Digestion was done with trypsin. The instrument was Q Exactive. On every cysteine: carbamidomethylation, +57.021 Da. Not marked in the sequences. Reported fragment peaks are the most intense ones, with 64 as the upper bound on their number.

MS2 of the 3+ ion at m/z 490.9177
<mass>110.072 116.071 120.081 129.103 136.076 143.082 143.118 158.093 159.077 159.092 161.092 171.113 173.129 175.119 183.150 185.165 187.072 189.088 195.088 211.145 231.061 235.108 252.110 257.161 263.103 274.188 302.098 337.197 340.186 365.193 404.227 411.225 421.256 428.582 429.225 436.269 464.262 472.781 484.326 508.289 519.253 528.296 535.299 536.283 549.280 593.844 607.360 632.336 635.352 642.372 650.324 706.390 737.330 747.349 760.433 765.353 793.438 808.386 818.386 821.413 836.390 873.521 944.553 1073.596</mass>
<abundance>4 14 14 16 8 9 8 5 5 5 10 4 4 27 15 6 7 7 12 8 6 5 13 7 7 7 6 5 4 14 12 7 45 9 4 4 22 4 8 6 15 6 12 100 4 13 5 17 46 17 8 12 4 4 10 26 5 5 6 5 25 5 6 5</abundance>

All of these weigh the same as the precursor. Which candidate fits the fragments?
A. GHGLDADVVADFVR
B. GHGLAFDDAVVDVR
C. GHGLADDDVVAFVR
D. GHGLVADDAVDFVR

Choice D (GHGLVADDAVDFVR).

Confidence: firm
Peaks accounted for:
175.12 y1 +R
274.19 y2 +V
421.26 y3 +F
536.28 y4 +D
635.35 y5 +V
706.39 y6 +A
821.41 y7 +D
195.09 b2 +GH
252.11 b3 +G
365.19 b4 +L
464.26 b5 +V
535.30 b6 +A
650.32 b7 +D
765.35 b8 +D
836.39 b9 +A
158.09 y1-17
257.16 y2-17
404.23 y3-17
519.25 y4-17
747.35 b8-18
818.39 b9-18
337.20 a4
436.27 a5
143.12 internal GL-28
159.08 internal AD-28
171.11 internal GL
187.07 internal AD
231.06 internal DD
235.11 internal DF-28
263.10 internal DF
302.10 internal ADD
110.07 imm H
120.08 imm F